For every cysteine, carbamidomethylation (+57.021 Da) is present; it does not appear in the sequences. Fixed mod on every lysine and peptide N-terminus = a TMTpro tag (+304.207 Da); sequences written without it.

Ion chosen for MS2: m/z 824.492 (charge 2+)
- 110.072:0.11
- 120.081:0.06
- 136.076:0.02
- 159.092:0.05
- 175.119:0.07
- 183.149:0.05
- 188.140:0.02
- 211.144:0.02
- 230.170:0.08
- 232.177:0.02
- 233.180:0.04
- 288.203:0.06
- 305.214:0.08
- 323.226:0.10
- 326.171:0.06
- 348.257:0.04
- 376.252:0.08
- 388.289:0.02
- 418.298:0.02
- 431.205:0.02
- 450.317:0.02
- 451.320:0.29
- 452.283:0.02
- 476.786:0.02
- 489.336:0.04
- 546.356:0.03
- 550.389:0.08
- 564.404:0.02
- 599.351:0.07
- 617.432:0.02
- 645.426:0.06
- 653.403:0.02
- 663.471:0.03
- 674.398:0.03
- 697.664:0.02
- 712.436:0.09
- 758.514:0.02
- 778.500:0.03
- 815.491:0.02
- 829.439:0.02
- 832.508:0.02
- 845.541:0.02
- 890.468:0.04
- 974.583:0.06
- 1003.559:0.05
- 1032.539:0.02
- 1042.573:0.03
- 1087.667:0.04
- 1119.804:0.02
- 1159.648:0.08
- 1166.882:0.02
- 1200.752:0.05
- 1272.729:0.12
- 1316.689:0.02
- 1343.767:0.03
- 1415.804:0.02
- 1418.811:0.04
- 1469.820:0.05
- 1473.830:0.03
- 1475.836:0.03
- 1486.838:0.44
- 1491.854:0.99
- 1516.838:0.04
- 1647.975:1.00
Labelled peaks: y1+ +R = 175.119, y5+ = 674.398, y7+ +SQ[Deamidated] = 890.468, y8+ +L = 1003.559, y10+ +GV = 1159.648, y11+ +L = 1272.729, b1+ +A = 376.252, b2+ +L = 489.336, b3+ +G = 546.356, b4+ +V = 645.426, b5+ +L = 758.514, b6+ +S = 845.541, b7+ +Q[Deamidated] = 974.583, b8+ +L = 1087.667, b9+ +I = 1200.752, y3-NH3+ = 431.205, a1+ = 348.257, a4+ = 617.432, parent-H2O++ = 815.491, parent+ = 1647.975, Imm-W = 159.092, tag ion = 305.214
Peptide candidates:
- ALGVLSQ[Deamidated]LIWSR, probability 0.99
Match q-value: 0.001
Neutral mass: 1646.969 Da

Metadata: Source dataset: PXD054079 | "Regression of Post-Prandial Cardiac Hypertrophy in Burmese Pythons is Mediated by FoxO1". Sample origin: Python bivittatus. Sample conditions: material: heart ventricle tissue; mixed: pooled feeding timepoints (TMT multiplex). Protease for the digest: trypsin. Acquisition instrument: Q Exactive HF-X. The software merged each recognised isotope cluster into one peak at charge 1.